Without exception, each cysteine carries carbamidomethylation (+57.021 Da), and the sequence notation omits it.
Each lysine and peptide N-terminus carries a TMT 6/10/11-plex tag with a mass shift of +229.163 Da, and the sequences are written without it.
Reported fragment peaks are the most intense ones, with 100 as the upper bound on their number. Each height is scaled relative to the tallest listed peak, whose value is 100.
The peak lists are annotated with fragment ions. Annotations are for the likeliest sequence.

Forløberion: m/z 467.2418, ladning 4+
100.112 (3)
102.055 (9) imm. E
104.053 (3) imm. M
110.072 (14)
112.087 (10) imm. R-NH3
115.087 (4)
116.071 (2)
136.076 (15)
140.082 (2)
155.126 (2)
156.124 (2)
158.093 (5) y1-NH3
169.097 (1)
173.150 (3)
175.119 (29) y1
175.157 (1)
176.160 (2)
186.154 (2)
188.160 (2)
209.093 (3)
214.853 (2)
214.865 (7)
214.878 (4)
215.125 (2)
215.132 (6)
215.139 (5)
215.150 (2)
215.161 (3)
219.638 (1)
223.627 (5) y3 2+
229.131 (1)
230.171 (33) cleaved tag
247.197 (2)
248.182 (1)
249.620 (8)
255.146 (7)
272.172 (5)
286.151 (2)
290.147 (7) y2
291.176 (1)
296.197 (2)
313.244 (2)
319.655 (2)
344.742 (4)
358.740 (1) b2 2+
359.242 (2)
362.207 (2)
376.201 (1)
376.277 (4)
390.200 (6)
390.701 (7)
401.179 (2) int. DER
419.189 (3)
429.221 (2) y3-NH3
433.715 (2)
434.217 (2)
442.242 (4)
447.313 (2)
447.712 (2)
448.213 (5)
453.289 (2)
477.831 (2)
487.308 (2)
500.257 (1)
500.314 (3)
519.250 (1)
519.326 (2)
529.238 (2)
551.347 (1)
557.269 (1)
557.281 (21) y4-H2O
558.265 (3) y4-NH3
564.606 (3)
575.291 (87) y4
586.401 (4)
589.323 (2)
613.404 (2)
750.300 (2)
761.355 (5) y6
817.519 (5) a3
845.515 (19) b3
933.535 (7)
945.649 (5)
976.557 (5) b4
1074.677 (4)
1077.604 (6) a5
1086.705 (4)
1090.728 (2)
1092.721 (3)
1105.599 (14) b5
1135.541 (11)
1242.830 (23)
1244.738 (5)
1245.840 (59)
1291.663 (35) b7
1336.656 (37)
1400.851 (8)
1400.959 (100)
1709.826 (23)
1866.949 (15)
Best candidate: EKEMEADERDR (99%)
PTMs: only the fixed ones
Elemental formula: C70[13C]8H130N20[15N]2O28S
Calculated monoisotopic mass: 1864.9355 Da
Precursor error: +1.4 ppm
Intensity explained: 38%
Cleavages seen: 8 of 10
Species: Homo sapiens
Measured neutral mass: 1864.938 Da

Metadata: The sample material stems from Homo sapiens. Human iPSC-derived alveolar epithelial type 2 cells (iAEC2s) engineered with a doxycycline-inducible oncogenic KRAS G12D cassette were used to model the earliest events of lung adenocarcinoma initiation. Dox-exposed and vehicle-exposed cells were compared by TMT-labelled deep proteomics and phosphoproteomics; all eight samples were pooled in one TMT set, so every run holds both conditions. Sample conditions: strain: iPSC line with NKX2-1 GFP and SFTPC tdTomato reporters; material: iPSC-derived alveolar epithelial type 2 cells; genotype: doxycycline-inducible KRAS G12D in AAVS1; extract: whole proteome; tmt mix: doxycycline vs vehicle. Enzyme: trypsin. Measurements were performed with Q Exactive HF-X as the instrument. Charge deconvolution was applied to those fragments whose charge was readable.